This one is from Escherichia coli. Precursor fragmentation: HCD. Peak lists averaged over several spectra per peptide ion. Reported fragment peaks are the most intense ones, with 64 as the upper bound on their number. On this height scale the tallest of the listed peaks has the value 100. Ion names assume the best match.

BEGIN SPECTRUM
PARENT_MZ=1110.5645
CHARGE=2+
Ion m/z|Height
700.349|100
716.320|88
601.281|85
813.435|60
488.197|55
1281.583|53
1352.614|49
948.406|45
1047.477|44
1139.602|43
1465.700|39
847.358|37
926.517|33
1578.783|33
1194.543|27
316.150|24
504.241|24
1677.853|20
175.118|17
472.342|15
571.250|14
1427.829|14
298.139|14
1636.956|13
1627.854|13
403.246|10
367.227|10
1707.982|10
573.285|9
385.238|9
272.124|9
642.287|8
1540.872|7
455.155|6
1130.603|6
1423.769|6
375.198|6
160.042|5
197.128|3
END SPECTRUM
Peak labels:
- 175.118: y1
- 272.124: internal VGD
- 375.198: y3
- 385.238: internal IIAS
- 504.241: y4
- 716.320: y6
- 847.358: y7
- 948.406: y8
- 1047.477: y9
- 1194.543: y10
- 1281.583: y11
- 1352.614: y12
- 1465.700: y13
- 1578.783: y14
- 1677.853: y15
Interpretation: ASVGDIVIIASFVTMPDEEAR
P(correct): 0.99
Other candidates: -
Share of listed intensity explained: 47%; Bond coverage: 13 of 20; Protein's organism: Escherichia coli